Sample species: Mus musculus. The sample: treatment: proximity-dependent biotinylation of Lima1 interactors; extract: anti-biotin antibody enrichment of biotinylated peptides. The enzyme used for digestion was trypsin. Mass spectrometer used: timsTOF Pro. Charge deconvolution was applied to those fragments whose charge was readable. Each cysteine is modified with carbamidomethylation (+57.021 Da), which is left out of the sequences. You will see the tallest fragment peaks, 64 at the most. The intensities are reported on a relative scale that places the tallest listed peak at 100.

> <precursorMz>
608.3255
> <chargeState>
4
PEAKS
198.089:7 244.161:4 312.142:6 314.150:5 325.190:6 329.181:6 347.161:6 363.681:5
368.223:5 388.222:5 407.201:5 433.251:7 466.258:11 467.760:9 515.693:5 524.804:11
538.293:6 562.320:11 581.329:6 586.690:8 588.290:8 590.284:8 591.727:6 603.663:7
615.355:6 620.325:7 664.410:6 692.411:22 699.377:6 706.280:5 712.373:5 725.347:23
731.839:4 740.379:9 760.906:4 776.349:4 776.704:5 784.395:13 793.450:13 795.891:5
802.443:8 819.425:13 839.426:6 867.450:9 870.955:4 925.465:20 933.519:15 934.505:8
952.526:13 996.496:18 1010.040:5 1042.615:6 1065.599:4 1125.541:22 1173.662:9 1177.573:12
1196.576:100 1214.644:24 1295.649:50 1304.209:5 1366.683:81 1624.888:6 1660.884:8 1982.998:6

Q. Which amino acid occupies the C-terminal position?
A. Arginine, R.

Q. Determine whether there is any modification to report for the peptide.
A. None.

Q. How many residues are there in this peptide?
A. 22 residues long.

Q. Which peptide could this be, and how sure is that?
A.
* SILHQITASLAVAEASLHFEHR: 99%

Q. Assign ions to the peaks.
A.
588.290 → y4+
725.347 → y5+
925.465 → y7+
996.496 → y8+
1125.541 → y9+
1196.576 → y10+
1295.649 → y11+
1366.683 → y12+
740.379 → y13++
819.425 → y15++
692.411 → b6+
793.450 → b7+
590.284 → y10-NH3++
433.251 → b4-H2O+
388.222 → b7-H2O++
933.519 → b9-H2O+
934.505 → b9-NH3+
467.760 → b9-NH3++
664.410 → a6+

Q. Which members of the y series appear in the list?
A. y4, y5, y7, y8, y9, y10, y11, y12, y13 and y15.